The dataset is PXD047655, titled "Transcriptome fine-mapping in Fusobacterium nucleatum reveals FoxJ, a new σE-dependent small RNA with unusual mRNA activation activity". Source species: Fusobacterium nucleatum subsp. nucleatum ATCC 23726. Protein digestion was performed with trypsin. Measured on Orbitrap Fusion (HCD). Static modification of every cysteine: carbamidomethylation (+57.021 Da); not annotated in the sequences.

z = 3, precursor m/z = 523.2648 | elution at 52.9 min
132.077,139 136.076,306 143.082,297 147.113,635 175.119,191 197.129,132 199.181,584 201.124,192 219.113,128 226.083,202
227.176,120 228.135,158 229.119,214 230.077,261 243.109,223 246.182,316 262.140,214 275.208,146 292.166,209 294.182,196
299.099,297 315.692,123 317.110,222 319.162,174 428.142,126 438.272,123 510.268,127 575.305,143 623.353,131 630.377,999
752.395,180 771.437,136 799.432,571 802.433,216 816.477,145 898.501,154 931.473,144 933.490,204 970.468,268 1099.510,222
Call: IINQESMENAYKK
Confidence in the match: 0.99
Other contenders: none in contention
Elemental formula: C67H110N18O23S
Monoisotopic mass: 1566.7712 Da
Protein match: Lipid A biosynthesis (KDO)2-(Lauroyl)-lipid IVA acyltransferase (htrB, D5RA60)
Residues: 95-107
Taxon: Fusobacterium nucleatum
Measured neutral mass: 1566.773 Da
Order not shown by the fragments: N3-Q4, S6-M7, N9-A10
Explained peaks:
- 147.11: y1
- 275.21: y2
- 438.27: y3
- 623.35: y5
- 752.40: y6
- 970.47: y8
- 1099.51: y9
- 227.18: b2
- 199.18: a2
- 136.08: immonium Y